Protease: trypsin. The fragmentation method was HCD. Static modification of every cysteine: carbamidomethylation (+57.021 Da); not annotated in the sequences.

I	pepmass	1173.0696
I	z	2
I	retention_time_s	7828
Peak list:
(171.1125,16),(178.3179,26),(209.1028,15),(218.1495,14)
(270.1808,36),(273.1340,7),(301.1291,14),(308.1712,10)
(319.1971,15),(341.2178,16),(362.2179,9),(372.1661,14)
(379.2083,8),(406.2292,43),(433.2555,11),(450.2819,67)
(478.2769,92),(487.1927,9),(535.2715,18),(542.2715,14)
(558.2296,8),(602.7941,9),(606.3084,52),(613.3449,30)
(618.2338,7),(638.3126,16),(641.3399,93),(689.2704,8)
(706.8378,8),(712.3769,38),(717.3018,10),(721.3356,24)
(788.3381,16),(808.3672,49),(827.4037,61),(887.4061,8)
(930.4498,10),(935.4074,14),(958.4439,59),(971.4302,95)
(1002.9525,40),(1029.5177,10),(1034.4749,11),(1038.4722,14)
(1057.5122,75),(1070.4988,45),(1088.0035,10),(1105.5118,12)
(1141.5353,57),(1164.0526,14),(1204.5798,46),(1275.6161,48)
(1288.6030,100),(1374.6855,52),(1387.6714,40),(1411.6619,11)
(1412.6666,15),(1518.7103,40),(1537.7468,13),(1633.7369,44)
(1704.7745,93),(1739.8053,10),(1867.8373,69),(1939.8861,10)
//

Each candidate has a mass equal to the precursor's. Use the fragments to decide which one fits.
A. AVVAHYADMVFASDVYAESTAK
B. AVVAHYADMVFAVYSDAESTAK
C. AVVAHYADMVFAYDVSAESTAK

Answer B: AVVAHYADMVFAVYSDAESTAK. How many b and y ions match? 31 for A, 36 for B and 31 for C.

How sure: 0.90
Explained peaks: b2 at 171.11 | internal-AH at 209.10 | y2 at 218.15 | b3 at 270.18 | internal-HY-CO at 273.13 | internal-HY at 301.13 | internal-VAH at 308.17 | y3 at 319.20 | b4 at 341.22 | internal-AHY at 372.17 | y4 at 406.23 | a5 at 450.28 | b5 at 478.28 | internal-HYAD at 487.19 | y5 at 535.27 | b11 2+ at 602.79 | y6 at 606.31 | a6 at 613.34 | b12 2+ at 638.31 | b6 at 641.34 | b7 at 712.38 | y7 at 721.34 | y8 at 808.37 | b8 at 827.40 | a9 at 930.45 | b9 at 958.44 | y9 at 971.43 | y18 2+ at 1002.95 | a10 at 1029.52 | y19 2+ at 1038.47 | b10 at 1057.51 | y10 at 1070.50 | y20 2+ at 1088.00 | y11 at 1141.54 | parent-H2O 2+ at 1164.05 | b11 at 1204.58 | b12 at 1275.62 | y12 at 1288.60 | b13 at 1374.69 | y13 at 1387.67 | y14 at 1518.71 | b14 at 1537.75 | y15 at 1633.74 | y16 at 1704.77 | b16 at 1739.81 | y17 at 1867.84 | b18 at 1939.89